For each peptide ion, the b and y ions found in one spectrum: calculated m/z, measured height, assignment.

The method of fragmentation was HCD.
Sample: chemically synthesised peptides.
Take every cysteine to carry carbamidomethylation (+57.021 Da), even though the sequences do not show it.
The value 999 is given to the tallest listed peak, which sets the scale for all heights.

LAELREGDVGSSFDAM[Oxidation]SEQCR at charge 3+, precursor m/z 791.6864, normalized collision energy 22
(175.119 237) = y1
(185.128 157) = b2
(335.150 320) = y2
(413.663 178) = y6^2+
(449.181 213) = y7^2+
(463.208 285) = y3
(506.695 251) = y8^2+
(564.288 156) = b11^2+
(580.229 382) = y9^2+
(583.356 152) = b5
(623.745 303) = y10^2+
(679.283 999) = y5
(695.772 229) = y12^2+
(738.852 665) = b14^2+
(774.370 633) = b15^2+
(826.318 596) = y6
(847.888 382) = b16^2+
(884.447 560) = b8
(891.404 210) = b17^2+
(897.355 500) = y7
(983.516 599) = b9
(1012.382 793) = y8
(1019.955 170) = b19^2+
(1040.537 148) = b10
(1094.965 157) = y19^2+
(1127.569 182) = b11
(1159.451 286) = y9
(1214.601 202) = b12
(1361.670 189) = b13

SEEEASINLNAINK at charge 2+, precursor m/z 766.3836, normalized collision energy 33
(147.113 107) = y1
(217.082 999) = b2
(261.156 544) = y2
(346.124 443) = b3
(374.240 236) = y3
(445.277 270) = y4
(475.167 185) = b4
(546.204 64) = b5
(559.320 305) = y5
(633.236 41) = b6
(672.404 198) = y6
(746.320 8) = b7
(786.447 509) = y7
(860.363 7) = b8
(899.531 241) = y8
(973.447 15) = b9
(986.563 464) = y9
(1057.600 314) = y10
(1186.643 132) = y11
(1315.685 84) = y12

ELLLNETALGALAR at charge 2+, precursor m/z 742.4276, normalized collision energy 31
(175.119 112) = y1
(243.134 738) = b2
(246.156 60) = y2
(356.218 560) = b3
(359.240 65) = y3
(430.277 59) = y4
(469.302 56) = b4
(487.299 368) = y5
(564.822 21) = y11^2+
(600.383 291) = y6
(621.364 22) = y12^2+
(671.420 324) = y7
(712.388 36) = b6
(772.468 539) = y8
(884.472 33) = b8
(901.510 370) = y9
(997.556 68) = b9
(1015.553 999) = y10
(1128.637 484) = y11
(1241.721 123) = y12

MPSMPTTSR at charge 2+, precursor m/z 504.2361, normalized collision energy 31
(175.119 29) = y1
(229.101 106) = b2
(262.151 10) = y2
(281.153 123) = y5^2+
(316.133 242) = b3
(346.673 36) = y6^2+
(363.199 18) = y3
(438.716 554) = y8^2+
(447.173 32) = b4
(464.246 44) = y4
(561.299 999) = y5
(692.340 220) = y6
(779.372 616) = y7
(876.424 444) = y8

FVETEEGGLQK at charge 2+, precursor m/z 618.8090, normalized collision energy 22
(147.113 81) = y1
(247.144 734) = b2
(275.171 32) = y2
(376.187 241) = b3
(388.255 21) = y3
(445.277 33) = y4
(477.234 86) = b4
(495.741 125) = y9^2+
(502.298 149) = y5
(545.275 65) = y10^2+
(606.277 75) = b5
(631.341 174) = y6
(735.320 35) = b6
(760.384 181) = y7
(861.431 401) = y8
(962.447 26) = b9
(990.474 999) = y9
(1089.542 49) = y10
(1090.505 35) = b10

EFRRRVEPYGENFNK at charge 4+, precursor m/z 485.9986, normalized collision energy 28
(147.113 351) = y1
(204.616 24) = y3^2+
(249.145 17) = b5^3+
(261.156 243) = y2
(261.637 31) = y4^2+
(282.168 53) = b6^3+
(295.164 9) = b4^2+
(325.182 991) = b7^3+
(326.158 11) = y5^2+
(354.669 16) = y6^2+
(357.533 267) = b8^3+
(408.224 184) = y3
(411.888 413) = b9^3+
(422.749 37) = b6^2+
(430.895 353) = b10^3+
(473.909 999) = b11^3+
(484.727 116) = y8^2+
(487.270 259) = b7^2+
(511.923 987) = b12^3+
(522.267 344) = y4
(535.796 57) = b8^2+
(560.946 163) = b13^3+
(589.320 9) = b4
(598.961 291) = b14^3+
(604.648 12) = y14^3+
(617.328 83) = b9^2+
(645.839 171) = b10^2+
(651.310 79) = y5
(708.331 249) = y6
(710.360 256) = b11^2+
(767.381 470) = b12^2+
(840.916 64) = b13^2+
(871.394 26) = y7
(968.447 119) = y8

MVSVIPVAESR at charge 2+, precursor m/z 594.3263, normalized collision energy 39
(175.119 938) = y1
(231.116 358) = b2
(262.151 291) = y2
(318.148 232) = b3
(462.231 100) = y4
(658.352 999) = y6
(771.436 298) = y7
(870.504 89) = y8
(957.536 493) = y9

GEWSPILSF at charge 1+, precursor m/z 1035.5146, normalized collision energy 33
(166.086 68) = y1
(187.071 133) = b2
(253.118 193) = y2
(366.202 268) = y3
(373.151 353) = b3
(460.183 562) = b4
(479.286 34) = y4
(557.235 322) = b5
(576.339 999) = y5
(663.371 121) = y6
(670.320 376) = b6
(783.404 299) = b7
(870.436 116) = b8

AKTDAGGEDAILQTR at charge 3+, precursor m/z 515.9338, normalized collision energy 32
(175.119 53) = y1
(200.139 44) = b2
(202.616 3) = y3^2+
(259.158 32) = y4^2+
(276.167 104) = y2
(301.187 4) = b3
(315.700 12) = y5^2+
(365.672 9) = b8^2+
(404.225 370) = y3
(416.214 34) = b4
(423.185 43) = b9^2+
(458.704 17) = b10^2+
(487.251 32) = b5
(517.309 999) = y4
(544.273 23) = b6
(601.294 38) = b7
(630.393 287) = y5
(701.430 85) = y6
(730.337 61) = b8
(816.457 67) = y7
(845.364 212) = b9
(916.401 262) = b10
(945.500 5) = y8
(1002.521 4) = y9
(1029.485 65) = b11

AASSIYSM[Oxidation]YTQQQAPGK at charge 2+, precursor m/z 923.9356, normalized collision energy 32
(143.081 123) = b2
(147.113 127) = y1
(204.134 179) = y2
(230.114 72) = b3
(301.187 999) = y3
(317.146 78) = b4
(372.224 237) = y4
(430.230 47) = b5
(500.283 67) = y5
(628.341 60) = y6
(756.400 60) = y7
(857.448 101) = y8
(1020.511 123) = y9
(1167.546 40) = y10
(1254.578 101) = y11
(1417.642 99) = y12

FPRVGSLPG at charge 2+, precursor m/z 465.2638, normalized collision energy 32
(173.092 999) = y2
(245.128 4) = b2
(286.176 9) = y3
(322.679 5) = b6^2+
(379.221 2) = b7^2+
(401.230 15) = b3
(427.748 2) = b8^2+
(500.298 3) = b4
(557.319 8) = b5
(644.352 140) = b6
(685.399 11) = y7
(757.436 449) = b7
(782.452 22) = y8

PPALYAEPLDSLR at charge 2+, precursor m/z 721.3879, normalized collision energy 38
(175.119 556) = y1
(195.113 236) = b2
(266.150 540) = b3
(288.203 64) = y2
(375.235 789) = y3
(379.234 366) = b4
(490.262 112) = y4
(542.297 115) = b5
(613.334 80) = b6
(700.399 999) = y6
(742.377 119) = b7
(829.441 310) = y7
(900.479 738) = y8
(1063.542 806) = y9
(1176.626 360) = y10
(1247.663 327) = y11
(1344.716 304) = y12

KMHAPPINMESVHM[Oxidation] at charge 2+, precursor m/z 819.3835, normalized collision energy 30
(166.053 278) = y1
(260.143 40) = b2
(303.112 561) = y2
(397.202 249) = b3
(402.181 62) = y3
(468.239 999) = b4
(489.213 54) = y4
(565.292 62) = b5
(575.281 36) = b10^2+
(585.768 321) = y10^2+
(618.797 61) = b11^2+
(689.816 168) = y12^2+
(736.860 198) = b13^2+
(863.339 60) = y7
(1073.475 111) = y9
(1149.554 40) = b10
(1170.528 874) = y10
(1236.586 47) = b11
(1241.565 117) = y11
(1335.655 163) = b12